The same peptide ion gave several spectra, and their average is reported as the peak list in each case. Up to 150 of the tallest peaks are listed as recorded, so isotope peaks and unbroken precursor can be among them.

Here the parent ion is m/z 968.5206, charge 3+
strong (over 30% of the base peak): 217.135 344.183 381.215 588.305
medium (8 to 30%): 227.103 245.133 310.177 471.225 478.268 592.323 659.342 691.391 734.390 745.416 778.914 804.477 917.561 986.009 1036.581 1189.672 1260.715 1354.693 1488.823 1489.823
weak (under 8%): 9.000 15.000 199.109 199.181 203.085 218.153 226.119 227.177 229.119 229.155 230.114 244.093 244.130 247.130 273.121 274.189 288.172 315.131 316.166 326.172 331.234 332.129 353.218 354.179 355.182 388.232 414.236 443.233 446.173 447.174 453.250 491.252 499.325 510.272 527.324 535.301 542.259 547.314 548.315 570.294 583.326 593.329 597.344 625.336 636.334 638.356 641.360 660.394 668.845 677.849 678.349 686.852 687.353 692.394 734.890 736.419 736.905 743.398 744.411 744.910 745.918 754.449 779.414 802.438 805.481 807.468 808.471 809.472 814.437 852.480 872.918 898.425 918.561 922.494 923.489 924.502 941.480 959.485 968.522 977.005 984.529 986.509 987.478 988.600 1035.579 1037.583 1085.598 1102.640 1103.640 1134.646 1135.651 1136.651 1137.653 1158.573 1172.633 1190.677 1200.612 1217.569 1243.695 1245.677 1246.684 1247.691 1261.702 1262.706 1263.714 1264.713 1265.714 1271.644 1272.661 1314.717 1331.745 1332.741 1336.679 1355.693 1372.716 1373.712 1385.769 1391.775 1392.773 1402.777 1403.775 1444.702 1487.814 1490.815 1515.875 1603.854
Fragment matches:
274.19 y2
388.23 y3
535.30 y4
592.32 y5
691.39 y6
804.48 y7
917.56 y8
988.60 y9
1102.64 y10
852.48 y17^2
227.18 b2
527.32 b6
641.36 b8
754.45 b9
984.53 b11
1085.60 b12
1200.61 b13
1271.64 b14
1372.72 b15
353.22 b4-H2O
1354.69 b15-H2O
199.18 a2
499.33 a6
1172.63 a13
968.52 precursor^3
593.33 y5 13C
692.39 y6 13C
805.48 y7 13C
918.56 y8 13C
1103.64 y10 13C
1272.66 b14 13C
1355.69 b15-H2O 13C
1373.71 b15 13C
ID: IIGSGVGGITETDATLAAAS[+15.9949]NAILVGFNVR [0.99]
Modifications: oxidation on S20 | Formula: C126H211N35O43 | Theoretical neutral mass: 2902.5400 Da | Intensity explained: 20% | Protein: Translation initiation factor IF-2 (infB, P0A705) | Residues: 720-749 | Species: Escherichia coli | Residues whose order the peaks leave open: G3-V6, T10-E11, L16-S20, V29-R30

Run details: Species of origin: Escherichia coli. The peptide ions were fragmented by HCD.